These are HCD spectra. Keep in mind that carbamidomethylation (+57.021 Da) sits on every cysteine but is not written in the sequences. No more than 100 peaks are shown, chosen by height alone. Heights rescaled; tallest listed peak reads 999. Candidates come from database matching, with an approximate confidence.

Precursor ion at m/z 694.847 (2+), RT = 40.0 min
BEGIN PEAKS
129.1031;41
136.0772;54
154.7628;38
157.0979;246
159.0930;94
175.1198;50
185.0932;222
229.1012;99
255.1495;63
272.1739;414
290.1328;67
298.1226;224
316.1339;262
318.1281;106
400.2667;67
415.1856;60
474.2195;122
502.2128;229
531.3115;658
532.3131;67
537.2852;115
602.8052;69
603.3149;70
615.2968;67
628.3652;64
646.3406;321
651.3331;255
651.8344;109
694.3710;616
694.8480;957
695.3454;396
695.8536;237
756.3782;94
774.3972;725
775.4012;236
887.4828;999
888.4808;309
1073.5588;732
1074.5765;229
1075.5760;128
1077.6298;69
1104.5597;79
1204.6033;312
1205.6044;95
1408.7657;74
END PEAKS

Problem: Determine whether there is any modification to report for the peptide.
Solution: No.

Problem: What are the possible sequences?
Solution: SPMWLQDMKPR, probability 99%

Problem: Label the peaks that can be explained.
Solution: 157.10 -> a2, 159.09 -> W immonium, 175.12 -> y1, 185.09 -> b2, 229.10 -> int PM, 255.15 -> y2-NH3, 272.17 -> y2, 290.13 -> int MW-CO, 298.12 -> b3-H2O, 316.13 -> b3, 318.13 -> int MW, 400.27 -> y3, 415.19 -> int PMW, 474.22 -> a4, 502.21 -> b4, 531.31 -> y4, 532.31 -> y4 isotope, 537.29 -> y8²⁺, 602.81 -> y9²⁺, 615.30 -> b5, 646.34 -> y5, 651.33 -> y10²⁺, 651.83 -> y10²⁺ isotope, 694.85 -> prec²⁺, 695.35 -> prec²⁺ isotope, 695.85 -> prec²⁺ 2nd isotope, 756.38 -> y6-H2O, 774.40 -> y6, 775.40 -> y6 isotope, 887.48 -> y7, 888.48 -> y7 isotope, 1073.56 -> y8, 1204.60 -> y9, 1205.60 -> y9 isotope